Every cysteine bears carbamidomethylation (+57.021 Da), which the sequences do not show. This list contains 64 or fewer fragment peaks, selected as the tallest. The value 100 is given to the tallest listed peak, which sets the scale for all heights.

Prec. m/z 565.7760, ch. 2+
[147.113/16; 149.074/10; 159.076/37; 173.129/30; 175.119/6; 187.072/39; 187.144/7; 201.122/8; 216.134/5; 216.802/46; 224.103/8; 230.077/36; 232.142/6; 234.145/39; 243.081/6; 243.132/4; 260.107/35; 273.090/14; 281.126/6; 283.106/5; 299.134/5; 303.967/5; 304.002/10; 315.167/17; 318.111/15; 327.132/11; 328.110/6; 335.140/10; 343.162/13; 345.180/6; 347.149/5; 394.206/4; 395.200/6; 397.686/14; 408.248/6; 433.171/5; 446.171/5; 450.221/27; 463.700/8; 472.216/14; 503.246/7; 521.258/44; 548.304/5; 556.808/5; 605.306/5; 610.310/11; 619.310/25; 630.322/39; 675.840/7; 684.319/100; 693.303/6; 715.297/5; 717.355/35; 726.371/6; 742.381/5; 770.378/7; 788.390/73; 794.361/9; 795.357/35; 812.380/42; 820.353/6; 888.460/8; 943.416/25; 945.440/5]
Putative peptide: DGGIASPATEGR
Chance of being right: 99%
PTMs: none; Formula: C45H75N15O19; Calculated monoisotopic mass: 1129.5364 Da; Precursor error: +1.0 ppm; Matched intensity: 22%; Bond coverage: 7 of 11; Protein match: CLIP-associating protein 1 (CLASP1, G3N2Y5); Residues: 1240-1251; Observed mass: 1129.537 Da; Residues the ladder does not order: D1-G3, P7-T9
Ions assigned:
[147.113/16 <n/a>; 149.074/10 <n/a>; 159.076/37 <n/a>; 173.129/30 <n/a>; 175.119/6 <y1>; 187.072/39 <n/a>; 187.144/7 <n/a>; 201.122/8 <n/a>; 216.134/5 <n/a>; 216.802/46 <n/a>; 224.103/8 <n/a>; 230.077/36 <b3>; 232.142/6 <y2>; 234.145/39 <n/a>; 243.081/6 <n/a>; 243.132/4 <n/a>; 260.107/35 <n/a>; 273.090/14 <n/a>; 281.126/6 <n/a>; 283.106/5 <n/a>; 299.134/5 <n/a>; 303.967/5 <n/a>; 304.002/10 <n/a>; 315.167/17 <a4>; 318.111/15 <n/a>; 327.132/11 <n/a>; 328.110/6 <n/a>; 335.140/10 <n/a>; 343.162/13 <b4>; 345.180/6 <n/a>; 347.149/5 <n/a>; 394.206/4 <n/a>; 395.200/6 <n/a>; 397.686/14 <n/a>; 408.248/6 <n/a>; 433.171/5 <n/a>; 446.171/5 <n/a>; 450.221/27 <n/a>; 463.700/8 <n/a>; 472.216/14 <n/a>; 503.246/7 <n/a>; 521.258/44 <n/a>; 548.304/5 <n/a>; 556.808/5 <n/a>; 605.306/5 <n/a>; 610.310/11 <n/a>; 619.310/25 <n/a>; 630.322/39 <y6>; 675.840/7 <n/a>; 684.319/100 <n/a>; 693.303/6 <n/a>; 715.297/5 <n/a>; 717.355/35 <y7>; 726.371/6 <n/a>; 742.381/5 <a9>; 770.378/7 <b9>; 788.390/73 <y8>; 794.361/9 <n/a>; 795.357/35 <n/a>; 812.380/42 <n/a>; 820.353/6 <n/a>; 888.460/8 <n/a>; 943.416/25 <n/a>; 945.440/5 <n/a>]
Probably co-isolated: DAMQYASESK, charge 2, m/z 565.25; its peaks: y1 147.113 | b2 187.072 | y2 234.145 | b3 318.111 | b4 446.171 | y4 450.221 | y5 521.258 | y6 684.319 | y7 812.380 | y8 943.416

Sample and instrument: The material is from Bos taurus. The sample: material: hypothalamic arcuate nucleus. Cleavage enzyme: trypsin. Spectra were recorded on Q Exactive HF using HCD fragmentation.